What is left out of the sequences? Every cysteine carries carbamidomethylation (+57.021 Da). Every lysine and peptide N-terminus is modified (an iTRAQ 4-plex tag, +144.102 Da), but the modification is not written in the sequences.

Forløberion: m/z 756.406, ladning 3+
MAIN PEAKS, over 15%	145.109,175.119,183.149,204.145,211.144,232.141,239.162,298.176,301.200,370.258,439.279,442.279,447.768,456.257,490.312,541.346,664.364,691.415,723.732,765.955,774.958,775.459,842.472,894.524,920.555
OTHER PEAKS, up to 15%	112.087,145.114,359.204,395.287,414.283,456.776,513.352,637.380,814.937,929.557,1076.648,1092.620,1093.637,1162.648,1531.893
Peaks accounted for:
112.087	Imm-R-NH3
145.109	cleaved tag
175.119	y1+
183.149	PL-CO internal
204.145	a1+
211.144	PL internal
232.141	b1+
301.200	a2+
359.204	y3+
370.258	PK internal
414.283	a3+
442.279	b3+
447.768	y7-H3PO4++
456.257	y4+
490.312	b7-H3PO4++
513.352	a4+
541.346	b4+
814.937	y12-H3PO4++
894.524	y7-H3PO4+
1092.620	y9-H3PO4+
First choice: SPLVPKS(ph)PTPKS(ph)PPSR (prob. 98%)
Modifications: phosphorylation on S7 and phosphorylation on S12
Molecular formula: C87[13C]9H165N24[15N]3O31P2
Monoisotopic mass: 2266.1853 Da
Intensity explained: 64%
Cleavages seen: 6 of 15
Protein's organism: Mus musculus
Neutral mass: 2266.196 Da
Order taken from the database: P2-L3, P5-S12, P14-S15

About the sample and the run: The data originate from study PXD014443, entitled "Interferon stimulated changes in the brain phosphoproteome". Organism of origin: Mus musculus. Sample conditions: material: primary astrocytes; extract: singly phosphorylated peptides; fraction: 2. The proteins underwent trypsin digestion. For these measurements the instrument was Q Exactive.